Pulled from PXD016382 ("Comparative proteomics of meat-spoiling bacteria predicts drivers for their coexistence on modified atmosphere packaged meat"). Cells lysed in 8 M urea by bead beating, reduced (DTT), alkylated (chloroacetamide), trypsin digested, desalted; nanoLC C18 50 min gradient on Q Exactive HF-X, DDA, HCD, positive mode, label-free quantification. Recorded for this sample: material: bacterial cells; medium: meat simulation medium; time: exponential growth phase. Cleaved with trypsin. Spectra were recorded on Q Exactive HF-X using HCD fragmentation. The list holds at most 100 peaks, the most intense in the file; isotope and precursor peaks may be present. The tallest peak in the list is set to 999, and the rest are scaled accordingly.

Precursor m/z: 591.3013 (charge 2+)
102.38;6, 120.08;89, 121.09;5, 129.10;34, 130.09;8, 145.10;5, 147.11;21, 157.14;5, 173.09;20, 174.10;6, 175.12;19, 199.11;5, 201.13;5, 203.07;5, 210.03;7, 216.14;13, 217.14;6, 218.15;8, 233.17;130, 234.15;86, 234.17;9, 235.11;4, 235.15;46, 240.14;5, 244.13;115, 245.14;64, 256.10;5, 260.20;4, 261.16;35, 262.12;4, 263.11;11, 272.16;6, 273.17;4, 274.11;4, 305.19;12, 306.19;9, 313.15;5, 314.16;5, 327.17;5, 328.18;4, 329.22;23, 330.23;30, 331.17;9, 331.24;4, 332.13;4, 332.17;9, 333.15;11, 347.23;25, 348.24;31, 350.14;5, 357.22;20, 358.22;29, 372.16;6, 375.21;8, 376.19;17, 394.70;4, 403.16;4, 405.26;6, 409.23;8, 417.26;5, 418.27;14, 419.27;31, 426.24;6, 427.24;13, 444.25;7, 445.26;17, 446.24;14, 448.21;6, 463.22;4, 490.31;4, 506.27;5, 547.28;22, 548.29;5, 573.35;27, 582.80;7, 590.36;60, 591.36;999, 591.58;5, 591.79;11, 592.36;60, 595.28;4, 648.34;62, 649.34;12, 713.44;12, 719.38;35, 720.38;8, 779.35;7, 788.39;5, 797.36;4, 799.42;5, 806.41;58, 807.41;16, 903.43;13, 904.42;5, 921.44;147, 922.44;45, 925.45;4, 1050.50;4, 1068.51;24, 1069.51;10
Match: LFDSATTAAER, secure, 99%
Mods: none
Molecular formula: C50H80N14O19
Share of listed intensity explained: 33%
Backbone bonds with an ion: 8 of 10
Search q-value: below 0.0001
Precursor neutral mass: 1180.588 Da
Order not shown by the fragments: A9-E10
What each peak is: 120.08 is imm F | 121.09 is imm F M+1 | 145.10 is int AT-CO | 173.09 is int AT | 174.10 is int AT M+1 | 175.12 is y1 | 203.07 is int DS | 233.17 is a2 | 234.17 is a2 M+1 | 244.13 is int TAA | 256.10 is int DSA-H2O | 261.16 is b2 | 263.11 is int FD | 274.11 is int DSA | 332.13 is int FDS-H2O | 350.14 is int FDS | 375.21 is y3 | 376.19 is b3 | 394.70 is y8-H2O^2 | 446.24 is y4 | 463.22 is b4 | 648.34 is y6 | 649.34 is y6 M+1 | 719.38 is y7 | 720.38 is y7 M+1 | 788.39 is y8-H2O | 806.41 is y8 | 807.41 is y8 M+1 | 903.43 is y9-H2O | 904.42 is y9-NH3 | 921.44 is y9 | 922.44 is y9 M+1 | 1050.50 is y10-H2O | 1068.51 is y10 | 1069.51 is y10 M+1